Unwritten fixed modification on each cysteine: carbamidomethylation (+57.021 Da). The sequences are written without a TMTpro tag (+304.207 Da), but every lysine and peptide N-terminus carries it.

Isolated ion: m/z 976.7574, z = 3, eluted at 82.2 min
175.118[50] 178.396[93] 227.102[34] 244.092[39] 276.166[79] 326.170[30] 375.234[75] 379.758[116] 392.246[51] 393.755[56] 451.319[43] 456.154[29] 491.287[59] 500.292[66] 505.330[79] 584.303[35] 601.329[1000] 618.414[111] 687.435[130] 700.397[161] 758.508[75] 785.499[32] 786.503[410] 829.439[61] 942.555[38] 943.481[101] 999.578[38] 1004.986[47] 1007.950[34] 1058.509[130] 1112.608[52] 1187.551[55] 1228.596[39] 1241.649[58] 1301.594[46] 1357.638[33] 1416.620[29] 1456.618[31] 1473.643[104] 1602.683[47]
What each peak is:
- y1, 175.118
- int. PE, 227.102
- int. NE, 244.092
- y2, 276.166
- int. EVP, 326.170
- y3, 375.234
- b1, 392.246
- b2, 505.330
- y5-NH3, 584.303
- y5, 601.329
- b3, 618.414
- b4-H3PO4, 687.435
- y6, 700.397
- b5-H3PO4, 786.503
- y7, 829.439
- y8, 943.481
- y9, 1058.509
- y10, 1187.551
- b9-H3PO4, 1228.596
- y11, 1301.594
- b10-H3PO4, 1357.638
- y12, 1416.620
- y13-NH3, 1456.618
- y13, 1473.643
- y14, 1602.683
Peptide: SLLS[+79.9663]VSS[+79.9663]GMEGDNEDNEVPEVTR
Reliability: likely
Lower-ranked matches: SLLS[+79.9663]VS[+79.9663]SGMEGDNEDNEVPEVTR [long shot]
Positional isomers that this scan does not fully resolve.
Source protein: Phosphoinositide 3-kinase adapter protein 1 (PIK3AP1, Q6ZUJ8); Protein positions: 734-756; Precursor neutral mass: 2927.250 Da

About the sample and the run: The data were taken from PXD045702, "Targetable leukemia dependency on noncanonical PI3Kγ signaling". This one is from Homo sapiens. Sample details: extract: phosphopeptide enrichment (Fe-NTA). Enzymatic digestion was performed using trypsin. Fragmentation: HCD; instrument: Orbitrap Fusion Lumos.